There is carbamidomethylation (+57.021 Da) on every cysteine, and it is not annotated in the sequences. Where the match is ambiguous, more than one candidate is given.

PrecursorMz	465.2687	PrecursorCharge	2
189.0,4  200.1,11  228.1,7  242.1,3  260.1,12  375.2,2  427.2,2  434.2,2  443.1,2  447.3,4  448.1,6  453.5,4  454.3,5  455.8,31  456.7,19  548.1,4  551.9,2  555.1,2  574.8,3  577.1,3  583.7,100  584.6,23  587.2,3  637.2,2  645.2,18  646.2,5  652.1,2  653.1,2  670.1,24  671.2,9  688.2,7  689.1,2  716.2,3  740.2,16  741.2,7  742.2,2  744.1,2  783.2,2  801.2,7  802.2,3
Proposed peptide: KLTPDDIK
Reliability: 0.99
Calculated monoisotopic mass: 928.5229 Da
Intensity explained: 22%
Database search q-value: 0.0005
Measured neutral mass: 928.523 Da
Labelled peaks:
189.0,4[none]  200.1,11[none]  228.1,7[none]  242.1,3[none]  260.1,12[y2]  375.2,2[none]  427.2,2[none]  434.2,2[none]  443.1,2[none]  447.3,4[none]  448.1,6[none]  453.5,4[none]  454.3,5[none]  455.8,31[precursor-H2O++]  456.7,19[none]  548.1,4[none]  551.9,2[none]  555.1,2[none]  574.8,3[none]  577.1,3[none]  583.7,100[none]  584.6,23[none]  587.2,3[y5]  637.2,2[none]  645.2,18[none]  646.2,5[none]  652.1,2[none]  653.1,2[b6-NH3]  670.1,24[b6]  671.2,9[none]  688.2,7[y6]  689.1,2[y6 isotope]  716.2,3[none]  740.2,16[none]  741.2,7[none]  742.2,2[none]  744.1,2[none]  783.2,2[none]  801.2,7[none]  802.2,3[none]

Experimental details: organism=Ceratopteris richardii. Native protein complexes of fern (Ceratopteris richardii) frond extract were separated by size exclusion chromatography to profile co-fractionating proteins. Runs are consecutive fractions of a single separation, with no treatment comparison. Conditions of this sample: run type: fraction series; material: frond extract; extract: native extract, size exclusion chromatography. The proteins were cleaved with trypsin. For these measurements the instrument was Orbitrap Fusion. MS2 resolution: low (0.5 m/z tolerance).